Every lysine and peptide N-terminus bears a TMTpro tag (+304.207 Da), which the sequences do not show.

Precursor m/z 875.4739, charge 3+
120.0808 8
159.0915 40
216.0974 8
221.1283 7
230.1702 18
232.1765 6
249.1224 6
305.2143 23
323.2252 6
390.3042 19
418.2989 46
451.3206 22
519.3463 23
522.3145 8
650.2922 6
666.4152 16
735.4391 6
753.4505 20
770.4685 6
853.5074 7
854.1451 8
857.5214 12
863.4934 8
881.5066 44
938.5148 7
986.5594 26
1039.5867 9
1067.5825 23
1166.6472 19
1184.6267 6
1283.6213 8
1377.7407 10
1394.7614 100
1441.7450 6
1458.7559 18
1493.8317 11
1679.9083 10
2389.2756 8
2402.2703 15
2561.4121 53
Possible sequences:
  ITFSQWVPLM(ox)DESYRK	99%
Theoretical neutral mass: 2623.3965 Da
Intensity explained: 78%
Bond coverage: 10 of 15
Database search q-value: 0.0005
From protein: Bifunctional epoxide hydrolase 2 (Ephx2, P34914)
Position in protein: 58-73
Protein's organism: Mus musculus
Fragment ions: {"120.08": "imm F", "159.09": "imm W", "216.10": "internal SQ", "221.13": "internal TF-CO", "249.12": "internal TF", "305.21": "tag ion", "390.30": "a1", "418.30": "b1", "451.32": "y1", "519.35": "b2", "666.42": "b3", "735.44": "b4-H2O", "753.45": "b4", "853.51": "a5", "854.15": "prec-CH4SO+++", "857.52": "y4", "863.49": "b5-H2O", "881.51": "b5", "986.56": "y5", "1039.59": "a6", "1067.58": "b6", "1166.65": "b7", "1184.63": "y7-CH4SO", "1394.76": "y9-CH4SO", "1441.75": "y9-NH3", "1458.76": "y9", "1493.83": "y10-CH4SO", "1679.91": "y11-CH4SO"}

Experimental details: The biological material was derived from Mus musculus. Recorded for this sample: strain: C57BL/6J; genotype: wild type; mixed in run: ages 6, 15, 24 and 30 months. The peptides come from proteins digested with trypsin. Mass spectrometer: Orbitrap Fusion Lumos.